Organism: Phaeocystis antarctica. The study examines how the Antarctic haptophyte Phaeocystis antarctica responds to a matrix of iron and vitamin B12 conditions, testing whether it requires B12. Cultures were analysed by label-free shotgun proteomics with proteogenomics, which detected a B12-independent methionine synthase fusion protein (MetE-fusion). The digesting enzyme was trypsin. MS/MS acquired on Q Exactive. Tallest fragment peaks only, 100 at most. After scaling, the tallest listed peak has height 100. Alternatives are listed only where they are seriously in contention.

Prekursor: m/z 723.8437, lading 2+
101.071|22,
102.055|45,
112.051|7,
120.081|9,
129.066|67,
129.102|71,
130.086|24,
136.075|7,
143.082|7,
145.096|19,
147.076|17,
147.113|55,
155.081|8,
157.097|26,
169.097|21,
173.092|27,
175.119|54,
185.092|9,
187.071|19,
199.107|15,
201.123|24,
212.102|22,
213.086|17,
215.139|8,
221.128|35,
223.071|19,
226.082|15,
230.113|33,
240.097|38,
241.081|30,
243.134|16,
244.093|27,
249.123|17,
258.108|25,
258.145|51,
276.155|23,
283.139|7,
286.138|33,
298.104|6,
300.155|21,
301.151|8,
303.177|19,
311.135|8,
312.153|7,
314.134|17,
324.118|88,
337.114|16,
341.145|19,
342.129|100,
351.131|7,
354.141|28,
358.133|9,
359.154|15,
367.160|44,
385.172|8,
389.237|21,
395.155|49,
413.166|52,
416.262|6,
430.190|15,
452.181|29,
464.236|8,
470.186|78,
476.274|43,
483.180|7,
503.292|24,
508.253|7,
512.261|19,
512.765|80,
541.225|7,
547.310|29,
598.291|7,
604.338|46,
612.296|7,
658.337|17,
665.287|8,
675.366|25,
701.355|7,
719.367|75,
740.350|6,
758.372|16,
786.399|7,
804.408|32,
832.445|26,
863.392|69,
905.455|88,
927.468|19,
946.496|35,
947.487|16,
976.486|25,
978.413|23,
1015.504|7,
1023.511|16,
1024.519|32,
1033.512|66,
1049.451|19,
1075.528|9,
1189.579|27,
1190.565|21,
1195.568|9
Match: EQNENIDTSLQR (99%)
Molecular formula: C57H95N19O25 | Calculated mass: 1445.6746 Da | Share of listed intensity explained: 22% | Bond coverage: 10 of 11 | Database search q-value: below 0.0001 | Protein's organism: Phaeocystis antarctica | Measured neutral mass: 1445.673 Da | Order not shown by the fragments: E1-Q2
Fragment ions: imm Q 101.071 | a1+ 102.055 | y1+ 175.119 | a2+ 230.113 | b2-H2O+ 240.097 | b2-NH3+ 241.081 | b2+ 258.108 | y2+ 303.177 | b3-H2O+ 354.141 | internal NEN 358.133 | y3+ 416.262 | b4-H2O+ 483.180 | y4+ 503.292 | y5+ 604.338 | y6-H2O+ 701.355 | y6+ 719.367 | y7+ 832.445 | y8+ 946.496 | y9+ 1075.528 | y10+ 1189.579